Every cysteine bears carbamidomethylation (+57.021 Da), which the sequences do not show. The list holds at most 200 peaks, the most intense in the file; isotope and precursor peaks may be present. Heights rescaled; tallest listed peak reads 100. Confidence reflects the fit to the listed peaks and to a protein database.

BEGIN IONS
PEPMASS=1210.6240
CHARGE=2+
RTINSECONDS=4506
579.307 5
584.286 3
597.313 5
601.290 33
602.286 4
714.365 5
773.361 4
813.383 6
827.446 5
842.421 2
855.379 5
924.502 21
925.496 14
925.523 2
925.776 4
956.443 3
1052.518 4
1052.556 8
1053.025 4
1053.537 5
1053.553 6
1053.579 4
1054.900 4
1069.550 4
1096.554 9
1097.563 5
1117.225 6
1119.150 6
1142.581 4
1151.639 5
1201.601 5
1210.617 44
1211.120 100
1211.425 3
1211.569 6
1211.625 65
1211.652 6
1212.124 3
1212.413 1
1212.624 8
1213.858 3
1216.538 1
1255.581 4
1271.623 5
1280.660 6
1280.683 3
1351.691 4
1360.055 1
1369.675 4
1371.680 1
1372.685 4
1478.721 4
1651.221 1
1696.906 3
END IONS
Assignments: 601.29 is y5; 714.37 is y6 +L; 827.45 is y7 +L; 924.50 is y8 +P; 1052.56 is y9 +Q; 1151.64 is y10 +V; 1280.68 is y11 +E; 1351.69 is y12 +A; 1096.55 is y20 2+; 597.31 is b6; 956.44 is b9 +EET; 1069.55 is b10 +L; 579.31 is b6-H2O; 1478.72 is b14-H2O; 1201.60 is prec-H2O 2+; 1210.62 is prec 2+; 1053.55 is y9 isotope; 1211.12 is prec 2+ isotope; 1211.63 is prec 2+ 2nd isotope; 1212.12 is prec 2+ 3rd isotope
Top hit: VEPATVEETLAEVQPLLPEEAR [probable]
Modified residues: none
Molecular formula: C106H174N26O38
Cleavages seen: 11 of 21
Precursor neutral mass: 2419.233 Da
Residues the ladder does not order: V1-E2, P3-V6, E7-T9, P18-R22

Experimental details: Recorded for this sample: organism: Macaca fascicularis; material: sperm. Protease for the digest: trypsin. Recorded on timsTOF Pro.